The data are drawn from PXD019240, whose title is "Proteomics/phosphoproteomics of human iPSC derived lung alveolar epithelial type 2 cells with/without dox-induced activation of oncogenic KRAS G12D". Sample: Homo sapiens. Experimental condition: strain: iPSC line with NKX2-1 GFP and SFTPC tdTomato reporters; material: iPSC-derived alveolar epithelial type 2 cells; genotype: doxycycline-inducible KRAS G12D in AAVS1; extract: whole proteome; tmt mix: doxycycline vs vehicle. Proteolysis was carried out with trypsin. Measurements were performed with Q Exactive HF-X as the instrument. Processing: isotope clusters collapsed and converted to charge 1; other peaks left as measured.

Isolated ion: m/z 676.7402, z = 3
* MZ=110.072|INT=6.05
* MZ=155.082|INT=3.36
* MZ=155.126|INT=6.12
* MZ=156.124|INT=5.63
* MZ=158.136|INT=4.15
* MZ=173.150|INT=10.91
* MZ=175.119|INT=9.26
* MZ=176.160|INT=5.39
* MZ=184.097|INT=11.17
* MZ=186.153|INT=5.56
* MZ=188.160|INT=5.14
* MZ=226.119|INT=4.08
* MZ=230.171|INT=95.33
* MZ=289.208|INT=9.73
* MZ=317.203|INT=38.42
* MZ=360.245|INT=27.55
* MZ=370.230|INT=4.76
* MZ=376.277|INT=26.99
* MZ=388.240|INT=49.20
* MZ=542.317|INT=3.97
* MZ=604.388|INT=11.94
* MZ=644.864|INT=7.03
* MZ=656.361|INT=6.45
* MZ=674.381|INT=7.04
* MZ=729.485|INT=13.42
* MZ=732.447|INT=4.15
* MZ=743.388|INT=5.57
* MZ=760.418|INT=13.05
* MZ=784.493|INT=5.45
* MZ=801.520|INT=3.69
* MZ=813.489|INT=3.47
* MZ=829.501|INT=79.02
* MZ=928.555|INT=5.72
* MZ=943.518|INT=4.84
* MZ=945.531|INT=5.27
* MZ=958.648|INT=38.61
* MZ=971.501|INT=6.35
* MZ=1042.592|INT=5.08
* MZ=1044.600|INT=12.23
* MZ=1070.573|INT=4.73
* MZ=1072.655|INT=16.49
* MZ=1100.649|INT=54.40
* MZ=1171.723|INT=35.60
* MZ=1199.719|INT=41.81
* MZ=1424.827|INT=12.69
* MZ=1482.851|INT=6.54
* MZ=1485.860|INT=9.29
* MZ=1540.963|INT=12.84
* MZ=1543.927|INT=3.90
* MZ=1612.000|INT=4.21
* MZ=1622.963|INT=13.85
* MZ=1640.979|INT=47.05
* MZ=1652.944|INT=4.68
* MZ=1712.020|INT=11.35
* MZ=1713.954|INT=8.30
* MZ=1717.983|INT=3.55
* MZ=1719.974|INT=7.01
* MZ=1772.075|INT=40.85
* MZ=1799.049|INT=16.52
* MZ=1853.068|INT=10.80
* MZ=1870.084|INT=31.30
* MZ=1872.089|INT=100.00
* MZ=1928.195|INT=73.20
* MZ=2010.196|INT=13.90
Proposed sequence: (+229.16)-SAPGGGSK(+229.16)VPQK(+100.02)K(+229.16), 0.90
Mods: a TMT 6/10/11-plex tag on the N-terminus, a TMT 6/10/11-plex tag on K8, succinylation on K12 and a TMT 6/10/11-plex tag on K13; Theoretical neutral mass: 2027.1984 Da; Matched intensity: 53%; Bonds covered: 11 of 12; From protein: Nucleophosmin (NPM1, P06748); Residues: 143-155; Order not fixed by the main ion series: none
Peak assignments:
155.082 → int PG
226.119 → int PQ
230.171 → tag ion
289.208 → a(1)
317.203 → b(1)
360.245 → a(2)
370.230 → b(2)-H2O
376.277 → y(1)
388.240 → b(2)
542.317 → b(4)
604.388 → y(2)
656.361 → b(6)
732.447 → y(3)
743.388 → b(7)
829.501 → y(4)
1072.655 → a(8)
1100.649 → b(8)
1171.723 → a(9)
1199.719 → b(9)
1424.827 → b(11)
1543.927 → y(10)
1622.963 → y(11)-H2O
1640.979 → y(11)
1652.944 → b(12)
1712.020 → y(12)